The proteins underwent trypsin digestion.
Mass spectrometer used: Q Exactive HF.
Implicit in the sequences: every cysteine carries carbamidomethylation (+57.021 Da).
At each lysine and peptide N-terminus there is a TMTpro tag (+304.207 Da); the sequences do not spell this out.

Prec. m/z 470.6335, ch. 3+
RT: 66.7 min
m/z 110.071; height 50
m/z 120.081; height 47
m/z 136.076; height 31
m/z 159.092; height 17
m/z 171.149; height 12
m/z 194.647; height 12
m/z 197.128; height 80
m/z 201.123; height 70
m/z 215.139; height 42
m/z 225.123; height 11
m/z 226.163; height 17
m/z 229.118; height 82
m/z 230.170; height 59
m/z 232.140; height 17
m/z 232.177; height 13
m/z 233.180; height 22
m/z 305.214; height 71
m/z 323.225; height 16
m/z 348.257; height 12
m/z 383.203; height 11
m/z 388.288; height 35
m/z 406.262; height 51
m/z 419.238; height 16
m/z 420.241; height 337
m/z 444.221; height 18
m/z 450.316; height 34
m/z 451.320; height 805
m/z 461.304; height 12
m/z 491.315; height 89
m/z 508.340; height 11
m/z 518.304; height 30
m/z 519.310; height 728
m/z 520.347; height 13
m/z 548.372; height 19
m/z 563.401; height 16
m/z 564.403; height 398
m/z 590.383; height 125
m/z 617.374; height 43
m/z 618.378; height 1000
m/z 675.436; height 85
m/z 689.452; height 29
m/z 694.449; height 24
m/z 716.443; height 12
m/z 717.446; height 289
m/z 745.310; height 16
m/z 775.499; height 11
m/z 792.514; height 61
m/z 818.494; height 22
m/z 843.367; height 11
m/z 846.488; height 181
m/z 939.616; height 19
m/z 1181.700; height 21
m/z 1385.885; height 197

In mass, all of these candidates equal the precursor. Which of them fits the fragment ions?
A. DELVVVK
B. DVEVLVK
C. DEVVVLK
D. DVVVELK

Answer: D (DVVVELK). The number of matched b and y ions is 3 for A, 4 for B, 5 for C and 9 for D.

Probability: 99%
Explained peaks: 201.123 int(VE-CO), 226.163 y1++, 229.118 int(VE), 305.214 whole tag, 420.241 b1, 451.320 y1, 491.315 a2, 519.310 b2, 564.403 y2, 590.383 a3, 618.378 b3, 675.436 y3-H2O, 689.452 a4, 717.446 b4, 792.514 y4, 818.494 a5, 846.488 b5